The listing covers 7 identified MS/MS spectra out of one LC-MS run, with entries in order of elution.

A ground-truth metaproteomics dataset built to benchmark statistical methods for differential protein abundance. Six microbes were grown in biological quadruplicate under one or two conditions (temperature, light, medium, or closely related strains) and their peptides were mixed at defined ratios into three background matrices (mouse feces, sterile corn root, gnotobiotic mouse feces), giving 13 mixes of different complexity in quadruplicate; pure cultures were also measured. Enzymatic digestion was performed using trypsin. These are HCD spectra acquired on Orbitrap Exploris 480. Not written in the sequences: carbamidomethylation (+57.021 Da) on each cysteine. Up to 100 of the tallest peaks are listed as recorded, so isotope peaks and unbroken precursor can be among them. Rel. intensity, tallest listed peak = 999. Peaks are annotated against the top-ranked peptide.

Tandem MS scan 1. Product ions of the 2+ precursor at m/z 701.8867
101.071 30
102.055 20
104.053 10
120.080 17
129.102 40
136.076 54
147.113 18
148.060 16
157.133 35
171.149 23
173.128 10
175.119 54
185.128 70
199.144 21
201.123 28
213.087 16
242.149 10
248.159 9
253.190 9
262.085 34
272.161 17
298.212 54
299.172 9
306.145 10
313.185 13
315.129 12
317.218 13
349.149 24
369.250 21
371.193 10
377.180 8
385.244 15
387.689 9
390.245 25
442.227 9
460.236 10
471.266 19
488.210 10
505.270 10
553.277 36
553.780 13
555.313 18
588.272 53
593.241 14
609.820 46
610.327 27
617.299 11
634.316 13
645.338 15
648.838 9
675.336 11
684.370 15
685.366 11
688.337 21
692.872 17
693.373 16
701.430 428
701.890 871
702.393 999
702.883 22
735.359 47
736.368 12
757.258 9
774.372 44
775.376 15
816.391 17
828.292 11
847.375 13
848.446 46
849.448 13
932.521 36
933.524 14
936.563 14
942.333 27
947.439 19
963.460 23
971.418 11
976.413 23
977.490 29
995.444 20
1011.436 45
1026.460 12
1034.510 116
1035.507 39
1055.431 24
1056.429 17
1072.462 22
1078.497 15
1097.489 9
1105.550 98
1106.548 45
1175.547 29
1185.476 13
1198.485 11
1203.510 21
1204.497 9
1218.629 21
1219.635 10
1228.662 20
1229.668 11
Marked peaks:
147.11  y1 +K
390.25  y3 +SR
505.27  y4 +D
634.32  y5 +E
735.36  y6 +T
848.45  y7 +L
977.49  y8 +E
1034.51  y9 +G
1105.55  y10 +A
553.28  y10^2
1218.63  y11 +I
609.82  y11^2
645.34  y12^2 +A
185.13  b2 +LA
298.21  b3 +I
369.25  b4 +A
555.31  b6 +GE
129.10  y1-H2O
157.13  a2
692.87  prec-H2O^2
242.15  internal IAG
313.19  internal AIAG
371.19  internal IAGE
488.21  internal EDSR
102.06  E immonium
553.78  y10^2+i
610.33  y11^2+i
693.37  prec-H2O^2+i
736.37  y6+i
849.45  y7+i
1035.51  y9+i
1106.55  y10+i
1219.64  y11+i
Call: LAIAGELTEDSRK
Confidence: fairly high
Mods: none | Monoisotopic mass: 1401.7464 Da | Precursor mass error: +8.9 ppm | Share of listed intensity explained: 22% | Backbone bonds with an ion: 11 of 12 | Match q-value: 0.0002

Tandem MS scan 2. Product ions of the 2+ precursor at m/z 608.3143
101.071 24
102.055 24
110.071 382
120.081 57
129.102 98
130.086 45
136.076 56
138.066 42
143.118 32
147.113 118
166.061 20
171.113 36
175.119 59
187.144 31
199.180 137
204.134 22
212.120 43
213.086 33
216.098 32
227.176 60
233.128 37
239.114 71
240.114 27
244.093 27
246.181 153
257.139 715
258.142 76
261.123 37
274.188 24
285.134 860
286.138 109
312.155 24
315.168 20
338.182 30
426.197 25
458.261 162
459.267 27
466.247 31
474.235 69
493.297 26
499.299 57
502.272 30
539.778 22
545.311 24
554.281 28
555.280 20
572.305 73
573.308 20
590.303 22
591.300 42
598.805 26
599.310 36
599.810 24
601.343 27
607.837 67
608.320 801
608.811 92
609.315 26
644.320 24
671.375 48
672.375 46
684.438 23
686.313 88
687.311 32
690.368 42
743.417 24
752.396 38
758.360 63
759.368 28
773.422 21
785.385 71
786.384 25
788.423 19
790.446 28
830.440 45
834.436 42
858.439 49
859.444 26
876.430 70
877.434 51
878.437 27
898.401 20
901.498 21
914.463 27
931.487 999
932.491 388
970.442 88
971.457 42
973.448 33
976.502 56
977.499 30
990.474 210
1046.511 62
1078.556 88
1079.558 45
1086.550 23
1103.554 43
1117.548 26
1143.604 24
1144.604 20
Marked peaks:
147.11  y1 +K
246.18  y2 +V
458.26  y4 +PD
572.31  y5 +N
671.38  y6 +V
834.44  y7 +Y
931.49  y8 +P
466.25  y8^2
1078.56  y9 +F
539.78  y9^2
285.13  b2 +HF
644.32  b5 +PYV
758.36  b6 +N
970.44  b8 +PD
129.10  y1-H2O
130.09  y1-NH3
914.46  y8-NH3
257.14  a2
599.31  prec-H2O^2
213.09  internal PD
233.13  internal PY-CO
261.12  internal PY
312.16  internal PDV
426.20  internal VNPD
474.24  internal PYVN
686.31  internal PYVNPD
110.07  H immonium
120.08  F immonium
136.08  Y immonium
258.14  a2+i
286.14  b2+i
459.27  y4+i
573.31  y5+i
599.81  prec-H2O^2+i
687.31  internal PYVNPD+i
759.37  b6+i
932.49  y8+i
1079.56  y9+i
Call: HFPYVNPDVK
Confidence: high
Mods: none | Monoisotopic mass: 1214.6084 Da | Precursor mass error: +4.6 ppm | Share of listed intensity explained: 62% | Backbone bonds with an ion: 8 of 9 | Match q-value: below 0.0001
Likely also present: ILNGEVTDEVK [z=2] - b2 227.18, y5 591.30, y6 690.37, y8 876.43, y9 990.47, y10 1103.55

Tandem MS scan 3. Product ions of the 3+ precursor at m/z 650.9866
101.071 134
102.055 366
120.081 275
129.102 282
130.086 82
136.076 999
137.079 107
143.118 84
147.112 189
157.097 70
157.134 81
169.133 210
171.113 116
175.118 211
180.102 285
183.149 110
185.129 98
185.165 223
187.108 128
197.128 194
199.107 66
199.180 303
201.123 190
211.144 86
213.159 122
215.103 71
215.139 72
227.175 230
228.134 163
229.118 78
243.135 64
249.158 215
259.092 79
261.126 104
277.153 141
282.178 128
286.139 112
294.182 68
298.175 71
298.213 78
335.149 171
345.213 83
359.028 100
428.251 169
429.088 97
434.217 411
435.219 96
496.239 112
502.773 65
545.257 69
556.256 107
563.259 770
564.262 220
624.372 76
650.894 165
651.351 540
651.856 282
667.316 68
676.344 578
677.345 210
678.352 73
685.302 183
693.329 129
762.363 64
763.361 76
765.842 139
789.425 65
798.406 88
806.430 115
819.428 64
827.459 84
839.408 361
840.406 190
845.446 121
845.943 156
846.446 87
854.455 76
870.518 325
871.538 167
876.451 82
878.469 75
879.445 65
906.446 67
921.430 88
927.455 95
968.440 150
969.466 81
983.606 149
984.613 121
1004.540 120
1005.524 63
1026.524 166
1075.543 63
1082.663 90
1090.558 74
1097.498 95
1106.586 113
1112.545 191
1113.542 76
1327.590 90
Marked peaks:
175.12  y1 +R
335.15  y2 +C
434.22  y3 +V
563.26  y4 +E
676.34  y5 +L
839.41  y6 +Y
968.44  y7 +E
1097.50  y8 +E
1327.59  y10 +TE
762.36  y12^2 +PV
201.12  b2 +LS
428.25  b4 +VQ
624.37  b6 +PV
854.46  b8 +TE
1112.55  b10 +EE
545.26  y4-H2O
282.18  b3-H2O
298.18  internal PVT
685.30  internal PVTEEE
101.07  Q immonium
102.06  E immonium
136.08  Y immonium
137.08  Y immonium+i
435.22  y3+i
564.26  y4+i
677.35  y5+i
678.35  y5+2i
840.41  y6+i
1113.54  b10+i
Call: LSVQPVTEEEYLEVCR
Confidence: high
Mods: only the fixed ones | Monoisotopic mass: 1949.9404 Da | Precursor mass error: -1.3 ppm | Share of listed intensity explained: 41% | Backbone bonds with an ion: 11 of 15 | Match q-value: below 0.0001

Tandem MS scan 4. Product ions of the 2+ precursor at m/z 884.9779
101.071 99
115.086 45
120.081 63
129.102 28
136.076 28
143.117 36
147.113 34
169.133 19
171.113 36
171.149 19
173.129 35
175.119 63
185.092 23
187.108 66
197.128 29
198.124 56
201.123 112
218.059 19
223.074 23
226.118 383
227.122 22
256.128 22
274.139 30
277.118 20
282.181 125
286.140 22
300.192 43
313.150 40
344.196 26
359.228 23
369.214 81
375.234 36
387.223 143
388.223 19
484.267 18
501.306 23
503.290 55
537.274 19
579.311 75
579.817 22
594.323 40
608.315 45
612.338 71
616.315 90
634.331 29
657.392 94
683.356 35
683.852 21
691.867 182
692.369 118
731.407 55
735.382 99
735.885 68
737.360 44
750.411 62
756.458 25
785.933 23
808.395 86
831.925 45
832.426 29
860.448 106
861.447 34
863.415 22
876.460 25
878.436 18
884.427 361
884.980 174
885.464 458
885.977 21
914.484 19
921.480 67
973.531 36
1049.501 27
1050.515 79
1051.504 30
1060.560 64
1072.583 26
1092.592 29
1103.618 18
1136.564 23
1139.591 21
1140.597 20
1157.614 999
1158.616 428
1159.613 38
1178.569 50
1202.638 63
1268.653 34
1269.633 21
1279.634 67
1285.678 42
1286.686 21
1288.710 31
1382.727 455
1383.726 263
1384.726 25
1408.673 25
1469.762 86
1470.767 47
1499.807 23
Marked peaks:
175.12  y1 +R
375.23  y3 +SL
503.29  y4 +Q
731.41  y6 +DI
860.45  y7 +E
973.53  y8 +I
1060.56  y9 +S
1157.61  y10 +P
579.31  y10^2
1285.68  y11 +Q
1382.73  y12 +P
691.87  y12^2
1469.76  y13 +S
735.38  y13^2
201.12  b2 +LS
300.19  b3 +V
387.22  b4 +S
612.34  b6 +PQ
1268.65  y11-NH3
634.33  y11-H2O^2
683.36  y12-NH3^2
282.18  b3-H2O
369.21  b4-H2O
594.32  b6-H2O
173.13  a2
359.23  a4
876.46  prec-NH3^2
884.98  prec^2
185.09  internal SP
187.11  internal SV
198.12  internal PQ-CO
226.12  internal PQ
256.13  internal SVS-H2O
274.14  internal SVS
313.15  internal SPQ
101.07  Q immonium
227.12  internal PQ+i
388.22  b4+i
579.82  y10^2+i
683.85  y12-NH3^2+i
692.37  y12^2+i
735.89  y13^2+i
861.45  y7+i
1158.62  y10+i
1159.61  y10+2i
1286.69  y11+i
1383.73  y12+i
1384.73  y12+2i
1470.77  y13+i
Call: LSVSPQPSIEDIQSLR
Confidence: high
Mods: none | Monoisotopic mass: 1767.9367 Da | Precursor mass error: +2.6 ppm | Share of listed intensity explained: 67% | Backbone bonds with an ion: 12 of 15 | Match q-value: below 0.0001
Likely also present: LTFETQELAEAYAQR [z=2] - y4 537.27, y5 608.32, y6 737.36, y7 808.40, y8 921.48, y9 1050.52, y11 1279.63, y12 1408.67

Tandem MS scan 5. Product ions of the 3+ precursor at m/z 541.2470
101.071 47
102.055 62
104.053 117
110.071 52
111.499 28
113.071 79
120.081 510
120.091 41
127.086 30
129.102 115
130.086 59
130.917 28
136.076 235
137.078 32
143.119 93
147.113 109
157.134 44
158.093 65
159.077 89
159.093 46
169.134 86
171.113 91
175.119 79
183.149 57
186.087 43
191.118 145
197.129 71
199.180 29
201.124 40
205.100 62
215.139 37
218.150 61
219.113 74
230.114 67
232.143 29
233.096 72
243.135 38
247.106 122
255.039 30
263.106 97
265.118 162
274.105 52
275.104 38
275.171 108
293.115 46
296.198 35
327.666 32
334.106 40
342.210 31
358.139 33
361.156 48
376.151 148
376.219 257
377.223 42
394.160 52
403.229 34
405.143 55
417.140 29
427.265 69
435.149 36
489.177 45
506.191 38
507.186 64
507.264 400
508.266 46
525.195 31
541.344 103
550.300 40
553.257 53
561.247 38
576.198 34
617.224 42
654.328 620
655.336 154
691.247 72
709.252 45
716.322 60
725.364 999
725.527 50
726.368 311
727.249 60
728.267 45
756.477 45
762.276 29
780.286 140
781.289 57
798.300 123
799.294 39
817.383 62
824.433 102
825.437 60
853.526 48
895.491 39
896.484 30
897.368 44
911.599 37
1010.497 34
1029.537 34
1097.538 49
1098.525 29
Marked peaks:
147.11  y1 +K
218.15  y2 +A
275.17  y3 +G
376.22  y4 +T
507.26  y5 +M
654.33  y6 +F
327.67  y6^2
725.36  y7 +A
824.43  y8 +V
1010.50  y10 +DA
1097.54  y11 +S
293.12  b2 +EY
394.16  b3 +T
525.20  b4 +M
727.25  b6 +SD
798.30  b7 +A
897.37  b8 +V
129.10  y1-H2O
130.09  y1-NH3
201.12  y2-NH3
275.10  b2-H2O
376.15  b3-H2O
507.19  b4-H2O
709.25  b6-H2O
780.29  b7-H2O
102.06  a1
265.12  a2
143.12  internal AV-CO
159.08  internal TG
171.11  internal AV
191.12  internal AF-CO
205.10  internal TM-CO
219.11  internal AF
230.11  internal TGA
233.10  internal TM
274.11  internal SDA
334.11  internal MSD
361.16  internal MTGA
405.14  internal MSDA
104.05  M immonium
120.08  F immonium
136.08  Y immonium
137.08  Y immonium+i
377.22  y4+i
508.27  y5+i
655.34  y6+i
726.37  y7+i
781.29  b7-H2O+i
825.44  y8+i
Call: EYTMSDAVAFMTGAK
Confidence: high
Mods: none | Monoisotopic mass: 1620.7164 Da | Precursor mass error: +1.7 ppm | Share of listed intensity explained: 72% | Backbone bonds with an ion: 13 of 14 | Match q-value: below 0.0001

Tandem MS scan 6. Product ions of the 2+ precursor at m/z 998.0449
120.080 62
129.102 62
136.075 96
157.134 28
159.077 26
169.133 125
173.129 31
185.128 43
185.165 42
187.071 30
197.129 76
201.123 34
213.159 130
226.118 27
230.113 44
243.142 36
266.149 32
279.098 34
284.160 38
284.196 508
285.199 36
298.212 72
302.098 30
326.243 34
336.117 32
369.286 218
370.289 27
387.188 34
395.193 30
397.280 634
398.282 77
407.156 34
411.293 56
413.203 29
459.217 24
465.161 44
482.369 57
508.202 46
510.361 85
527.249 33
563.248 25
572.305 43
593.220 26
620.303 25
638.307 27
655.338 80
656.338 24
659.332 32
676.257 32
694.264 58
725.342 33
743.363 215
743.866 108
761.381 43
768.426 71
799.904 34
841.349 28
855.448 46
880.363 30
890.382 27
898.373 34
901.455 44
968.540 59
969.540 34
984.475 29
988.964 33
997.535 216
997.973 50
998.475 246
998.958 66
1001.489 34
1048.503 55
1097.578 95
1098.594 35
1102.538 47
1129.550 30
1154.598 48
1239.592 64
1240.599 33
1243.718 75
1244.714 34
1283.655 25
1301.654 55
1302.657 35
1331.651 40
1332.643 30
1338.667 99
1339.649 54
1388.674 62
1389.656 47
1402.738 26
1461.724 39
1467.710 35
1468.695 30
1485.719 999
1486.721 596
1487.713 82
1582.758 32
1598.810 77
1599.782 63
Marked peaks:
761.38  y6
1331.65  y12
1388.67  y13 +G
1485.72  y14 +P
743.36  y14^2
1598.81  y15 +I
799.90  y15^2
213.16  b2 +IV
284.20  b3 +A
397.28  b4 +I
510.36  b5 +I
1129.55  y10-H2O
1467.71  y14-H2O
185.17  a2
369.29  a4
482.37  a5
157.13  internal AI-CO
159.08  internal AD-CO
173.13  internal VT-CO
185.13  internal AI
187.07  internal AD
201.12  internal VT
266.15  internal PSV-H2O
279.10  internal DY
284.16  internal PSV
298.21  internal AII
387.19  internal VTAD
136.08  Y immonium
285.20  b3+i
370.29  a4+i
398.28  b4+i
743.87  y14^2+i
1486.72  y14+i
1487.71  y14+2i
Call: IVAIIPGPSVTADYLTHVE
Confidence: high
Mods: none | Monoisotopic mass: 1994.0724 Da | Precursor mass error: +1.4 ppm | Share of listed intensity explained: 58% | Backbone bonds with an ion: 7 of 18 | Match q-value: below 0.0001

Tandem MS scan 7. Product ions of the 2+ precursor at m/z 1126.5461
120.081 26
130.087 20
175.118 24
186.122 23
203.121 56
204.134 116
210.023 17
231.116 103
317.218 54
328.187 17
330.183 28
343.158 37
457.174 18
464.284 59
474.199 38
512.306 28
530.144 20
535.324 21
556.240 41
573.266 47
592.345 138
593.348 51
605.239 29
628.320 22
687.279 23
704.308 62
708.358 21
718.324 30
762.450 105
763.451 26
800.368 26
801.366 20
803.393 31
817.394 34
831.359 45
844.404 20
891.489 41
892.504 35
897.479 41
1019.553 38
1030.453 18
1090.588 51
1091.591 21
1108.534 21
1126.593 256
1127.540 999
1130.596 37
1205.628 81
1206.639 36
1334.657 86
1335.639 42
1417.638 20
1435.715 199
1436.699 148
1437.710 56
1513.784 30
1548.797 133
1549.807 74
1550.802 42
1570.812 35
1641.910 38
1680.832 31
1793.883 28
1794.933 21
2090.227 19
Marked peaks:
204.13  y2 +GK
317.22  y3 +L
464.28  y4 +F
535.32  y5 +A
592.35  y6 +G
762.45  y8 +GI
891.49  y9 +E
1019.55  y10 +Q
1090.59  y11 +A
1205.63  y12 +D
1334.66  y13 +E
1435.72  y14 +T
1548.80  y15 +L
1793.88  y17 +NM
231.12  b2 +VM
330.18  b3 +V
573.27  b5 +EN
704.31  b6 +M
817.39  b7 +L
130.09  y1-NH3
186.12  y2-H2O
556.24  b5-NH3
687.28  b6-NH3
800.37  b7-NH3
1030.45  b9-NH3
203.12  a2
343.16  internal VEN
474.20  internal MVEN
120.08  F immonium
593.35  y6+i
763.45  y8+i
801.37  b7-NH3+i
1091.59  y11+i
1206.64  y12+i
1549.81  y15+i
1550.80  y15+2i
Call: VMVENMLTEDAQEGIGAFLGK
Confidence: high
Mods: none | Monoisotopic mass: 2251.0865 Da | Precursor mass error: -3.9 ppm | Share of listed intensity explained: 48% | Backbone bonds with an ion: 17 of 20 | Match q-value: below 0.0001